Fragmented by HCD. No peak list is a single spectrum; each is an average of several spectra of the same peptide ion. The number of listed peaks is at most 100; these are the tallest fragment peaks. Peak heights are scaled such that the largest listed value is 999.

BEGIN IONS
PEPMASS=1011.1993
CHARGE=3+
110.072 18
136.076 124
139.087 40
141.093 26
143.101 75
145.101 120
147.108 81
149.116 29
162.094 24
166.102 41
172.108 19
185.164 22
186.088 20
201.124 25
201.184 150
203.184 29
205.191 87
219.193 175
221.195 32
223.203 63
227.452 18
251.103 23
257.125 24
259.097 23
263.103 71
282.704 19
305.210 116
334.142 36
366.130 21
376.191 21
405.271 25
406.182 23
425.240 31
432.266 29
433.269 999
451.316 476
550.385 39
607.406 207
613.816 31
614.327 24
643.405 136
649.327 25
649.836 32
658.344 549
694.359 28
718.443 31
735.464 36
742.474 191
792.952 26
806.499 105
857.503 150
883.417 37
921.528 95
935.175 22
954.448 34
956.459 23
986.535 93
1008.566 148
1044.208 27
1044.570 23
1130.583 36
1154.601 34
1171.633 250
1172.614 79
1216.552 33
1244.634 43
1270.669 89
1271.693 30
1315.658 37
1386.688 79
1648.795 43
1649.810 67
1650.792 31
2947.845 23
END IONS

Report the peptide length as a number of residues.
The peptide is 23 residues long.

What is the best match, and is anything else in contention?
1. (+304.21)-QPIVDEGSNAAFDIVYSDAQGVK(+304.21) (99%)

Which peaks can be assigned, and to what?
mz,ion
136.076,Imm-Y
186.088,int. NA
251.103,int. YS
257.125,int. NAA
259.097,int. GSN
263.103,int. FD
305.210,intact tag
334.142,int. AFD
366.130,int. YSD
376.191,int. FDI
405.271,a(1)
425.240,int. PIVD
433.269,b(1)
451.316,y(1)
550.385,y(2)
607.406,y(3)
643.405,b(3)
718.443,y(4)-NH3
735.464,y(4)
742.474,b(4)
806.499,y(5)
857.503,b(5)
921.528,y(6)
986.535,b(6)
1008.566,y(7)
1130.583,b(8)
1154.601,y(8)-NH3
1171.633,y(8)
1244.634,b(9)
1315.658,b(10)
1648.795,b(13)
1649.810,b(13) isotope
1650.792,b(13) 2nd isotope

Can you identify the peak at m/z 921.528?
The annotation at m/z 921.528 is y(6), which stands for the last 6 residues (DAQGVK), charge 1+.

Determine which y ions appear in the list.
y1, y2, y3, y4, y5, y6, y7 and y8.

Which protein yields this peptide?
Alpha-2-macroglobulin (yfhM, P76578), residues 637 to 659.

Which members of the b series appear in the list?
b1, b3, b4, b5, b6, b8, b9, b10 and b13.